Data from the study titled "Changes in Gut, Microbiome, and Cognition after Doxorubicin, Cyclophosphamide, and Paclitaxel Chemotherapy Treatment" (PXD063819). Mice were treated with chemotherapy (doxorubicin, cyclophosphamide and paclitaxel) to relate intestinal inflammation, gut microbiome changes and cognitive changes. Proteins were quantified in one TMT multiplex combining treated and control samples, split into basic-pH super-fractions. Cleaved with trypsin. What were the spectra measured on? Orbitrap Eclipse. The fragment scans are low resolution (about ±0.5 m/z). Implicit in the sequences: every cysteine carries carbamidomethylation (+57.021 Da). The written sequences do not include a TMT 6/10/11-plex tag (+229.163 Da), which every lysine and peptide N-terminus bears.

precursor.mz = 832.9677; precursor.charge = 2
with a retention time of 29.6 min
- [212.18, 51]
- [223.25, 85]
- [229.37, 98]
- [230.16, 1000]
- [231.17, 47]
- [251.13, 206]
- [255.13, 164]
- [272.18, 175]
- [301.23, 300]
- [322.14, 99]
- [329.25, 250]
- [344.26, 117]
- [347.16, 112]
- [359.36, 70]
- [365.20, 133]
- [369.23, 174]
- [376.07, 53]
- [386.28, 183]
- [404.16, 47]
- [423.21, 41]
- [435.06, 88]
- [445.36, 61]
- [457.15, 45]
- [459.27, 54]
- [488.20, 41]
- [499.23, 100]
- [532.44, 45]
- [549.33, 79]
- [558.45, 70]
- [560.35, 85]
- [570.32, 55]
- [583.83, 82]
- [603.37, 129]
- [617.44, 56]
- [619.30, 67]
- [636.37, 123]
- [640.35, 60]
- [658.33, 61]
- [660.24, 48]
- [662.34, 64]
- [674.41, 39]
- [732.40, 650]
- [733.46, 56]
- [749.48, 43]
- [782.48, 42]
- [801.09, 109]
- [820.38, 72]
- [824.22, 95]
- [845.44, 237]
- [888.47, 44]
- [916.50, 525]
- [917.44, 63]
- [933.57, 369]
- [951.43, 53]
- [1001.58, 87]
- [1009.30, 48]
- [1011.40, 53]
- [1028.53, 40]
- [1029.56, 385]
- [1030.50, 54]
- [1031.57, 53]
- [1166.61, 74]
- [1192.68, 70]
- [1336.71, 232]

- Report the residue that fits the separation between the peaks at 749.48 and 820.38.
  Taking the difference yields 70.90, in agreement with alanine (A), residue mass 71.04.

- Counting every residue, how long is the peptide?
  It contains 14 residues.

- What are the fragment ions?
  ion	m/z
y2 +PR	272.18
y4 +LN	499.23
y5 +H	636.37
y6 +L	749.48
y7 +A	820.38
y8 +I	933.57
y11 +SGD	1192.68
y13 +GS	1336.71
b1 +V	329.25
b4 +GSS	560.35
b5 +G	617.44
b6 +D	732.40
b7 +I	845.44
b8 +A	916.50
b9 +L	1029.56
b10 +H	1166.61
b10^2	583.83
y2-17	255.13
y5-17	619.30
a1	301.23
a3	445.36
a4	532.44
a8	888.47
a9	1001.58
y3-17 or b2-17	369.23
b2 or y3	386.28
p-18^2	824.22
b6 iso1	733.46
b8 iso1	917.44

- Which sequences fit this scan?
  VGSSGDIALHLNPR - 99%